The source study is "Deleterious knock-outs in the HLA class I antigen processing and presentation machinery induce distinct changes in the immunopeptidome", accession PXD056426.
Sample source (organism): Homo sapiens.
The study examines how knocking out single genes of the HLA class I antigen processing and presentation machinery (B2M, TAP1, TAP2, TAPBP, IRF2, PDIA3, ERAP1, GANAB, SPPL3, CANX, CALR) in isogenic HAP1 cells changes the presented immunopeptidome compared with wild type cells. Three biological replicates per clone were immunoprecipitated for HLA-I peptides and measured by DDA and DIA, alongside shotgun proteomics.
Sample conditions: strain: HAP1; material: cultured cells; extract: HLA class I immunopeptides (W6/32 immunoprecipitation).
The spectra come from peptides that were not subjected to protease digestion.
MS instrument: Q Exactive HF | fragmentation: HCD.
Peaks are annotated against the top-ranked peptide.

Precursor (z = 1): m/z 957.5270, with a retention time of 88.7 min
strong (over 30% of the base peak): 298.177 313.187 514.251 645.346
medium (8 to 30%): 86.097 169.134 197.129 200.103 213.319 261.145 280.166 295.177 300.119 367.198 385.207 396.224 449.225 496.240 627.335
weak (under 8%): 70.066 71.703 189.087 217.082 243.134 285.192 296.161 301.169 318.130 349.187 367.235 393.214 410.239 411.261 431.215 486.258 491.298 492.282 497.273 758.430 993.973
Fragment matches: P immonium 70.066, L/I immonium 86.097, internal PV-CO 169.134, internal TS 189.087, internal PV 197.129, b2 200.103, internal SE 217.082, y2-H2O 243.134, y2 261.145, internal PVT-H2O 280.166, a3 285.192, internal PVT 298.177, internal TSE-H2O 300.119, b3 313.187, internal TSE 318.130, internal PVTS 385.207, b4-NH3 393.214, b4 410.239, internal IPVT 411.261, y4-H2O 431.215, y4 449.225, b5-H2O 491.298, b5-NH3 492.282, internal PVTSE 514.251, y6-H2O 627.335, y6 645.346, y7 758.430
Best candidate: QAIPVTSEL 99%
Modifications: none
Theoretical neutral mass: 956.5179 Da
Precursor error: +1.9 ppm
Matched intensity: 81%
Cleavages seen: 5 of 8
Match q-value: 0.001
From protein: Phospholipid-transporting ATPase ID (ATP8B2, P98198)
Position in protein: 197-205
Measured neutral mass: 956.520 Da